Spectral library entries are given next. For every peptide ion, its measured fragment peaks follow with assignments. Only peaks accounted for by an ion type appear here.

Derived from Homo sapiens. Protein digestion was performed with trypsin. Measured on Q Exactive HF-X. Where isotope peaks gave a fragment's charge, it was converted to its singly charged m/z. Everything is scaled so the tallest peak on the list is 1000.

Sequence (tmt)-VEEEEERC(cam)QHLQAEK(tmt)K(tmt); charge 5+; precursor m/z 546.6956
101.071 40 [immonium Q]; 102.055 201 [immonium E]; 110.072 728 [immonium H]; 230.171 364 [intact tag]; 242.151 41 [LQ internal];
301.245 58 [a1]; 329.240 121 [b1]; 376.277 137 [y1]; 458.283 158 [b2]; 543.294 56 [parent-NH3(5+)];
559.330 47 [a3]; 587.326 165 [b3]; 716.369 101 [b4]; 733.536 124 [y2]; 845.412 102 [b5];
862.579 168 [y3]; 933.616 745 [y4]; 1043.665 56 [y5-H2O]; 1044.649 480 [y5-NH3]; 1061.675 972 [y5];
1130.556 81 [b7]; 1174.760 444 [y6]; 1262.591 63 [a8]; 1290.588 137 [b8]; 1311.819 74 [y7];
1390.651 469 [a9]; 1400.632 39 [b9-H2O]; 1418.646 811 [b9]; 1527.710 1000 [a10]; 1538.681 63 [b10-NH3];
1555.705 613 [b10]; 1640.796 55 [a11]; 1668.790 52 [b11]; 1738.984 50 [y10-NH3]; 1796.852 83 [b12];
1885.053 160 [y11]; 2014.095 56 [y12]; 2143.140 77 [y13]; 2272.183 56 [y14]; 2383.208 43 [y15-H2O];
2401.227 116 [y15]
Conf.: very high, 99%

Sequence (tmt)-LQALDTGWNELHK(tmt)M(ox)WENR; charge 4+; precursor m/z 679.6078
101.071 73 [immonium Q]; 102.055 90 [immonium E]; 110.072 810 [immonium H]; 158.093 66 [y1-NH3]; 159.092 703 [immonium W];
175.119 255 [y1]; 230.171 1000 [intact tag]; 289.163 154 [y2]; 315.260 95 [a1]; 343.255 236 [b1];
471.316 469 [b2]; 514.357 98 [a3]; 542.352 541 [b3]; 655.436 188 [b4]; 687.325 77 [y5-CH4SO];
770.467 260 [b5]; 871.513 60 [b6]; 928.534 157 [b7]; 1044.582 104 [y6-CH4SO]; 1181.643 270 [y7-CH4SO];
1245.643 69 [y7]; 1294.726 115 [y8-CH4SO]; 1423.770 106 [y9-CH4SO]; 1537.814 202 [y10-CH4SO]; 1780.916 80 [y12-CH4SO]
Conf.: very high, 98%

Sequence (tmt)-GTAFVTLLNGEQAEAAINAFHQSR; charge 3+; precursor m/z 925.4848
101.071 129 [immonium Q]; 102.055 103 [immonium E]; 110.072 328 [immonium H]; 120.081 318 [immonium F]; 172.072 62 [NG internal];
175.120 215 [y1]; 187.072 75 [GE internal]; 201.088 71 [AE internal]; 215.140 58 [TL internal]; 228.135 82 [LN internal];
230.171 1000 [intact tag]; 262.152 79 [y2]; 266.125 82 [HQ internal]; 285.136 60 [FH internal]; 301.115 96 [NGE internal];
388.241 59 [b2]; 390.211 102 [y3]; 459.278 142 [b3]; 527.270 167 [y4]; 578.353 83 [a4];
606.347 549 [b4]; 674.339 118 [y5]; 677.422 69 [a5]; 705.416 533 [b5]; 745.372 80 [y6];
788.453 801 [b6-H2O]; 806.464 836 [b6]; 859.420 266 [y7]; 901.538 375 [b7-H2O]; 919.549 493 [b7];
972.504 71 [y8]; 1032.634 234 [b8]; 1043.542 267 [y9]; 1114.579 292 [y10]; 1146.679 83 [b9];
1314.657 235 [y12]; 1332.741 69 [b11]
Conf.: very high, 99%